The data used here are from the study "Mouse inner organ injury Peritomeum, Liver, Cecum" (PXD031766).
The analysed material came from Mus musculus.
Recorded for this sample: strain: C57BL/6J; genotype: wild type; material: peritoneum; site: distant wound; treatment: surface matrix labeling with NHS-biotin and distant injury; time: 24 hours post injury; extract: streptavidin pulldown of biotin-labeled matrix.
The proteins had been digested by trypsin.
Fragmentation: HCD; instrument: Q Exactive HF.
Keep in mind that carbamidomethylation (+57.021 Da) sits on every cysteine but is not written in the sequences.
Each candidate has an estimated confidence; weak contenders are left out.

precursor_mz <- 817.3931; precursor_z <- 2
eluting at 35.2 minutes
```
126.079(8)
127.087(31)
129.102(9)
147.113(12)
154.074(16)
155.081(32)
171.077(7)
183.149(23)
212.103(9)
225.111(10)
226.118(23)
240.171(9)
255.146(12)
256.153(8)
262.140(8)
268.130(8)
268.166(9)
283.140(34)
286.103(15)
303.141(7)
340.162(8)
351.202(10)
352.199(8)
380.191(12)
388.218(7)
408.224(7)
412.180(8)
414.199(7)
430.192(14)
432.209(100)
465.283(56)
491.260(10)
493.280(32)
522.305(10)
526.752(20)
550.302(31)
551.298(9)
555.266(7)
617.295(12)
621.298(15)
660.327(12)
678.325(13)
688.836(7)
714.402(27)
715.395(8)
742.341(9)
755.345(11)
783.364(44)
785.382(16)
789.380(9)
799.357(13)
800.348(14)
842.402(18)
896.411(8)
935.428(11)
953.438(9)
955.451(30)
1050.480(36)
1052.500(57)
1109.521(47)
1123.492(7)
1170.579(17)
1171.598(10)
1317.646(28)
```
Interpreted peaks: no assignments
Sequence: unknown
Precursor neutral mass: 1632.772 Da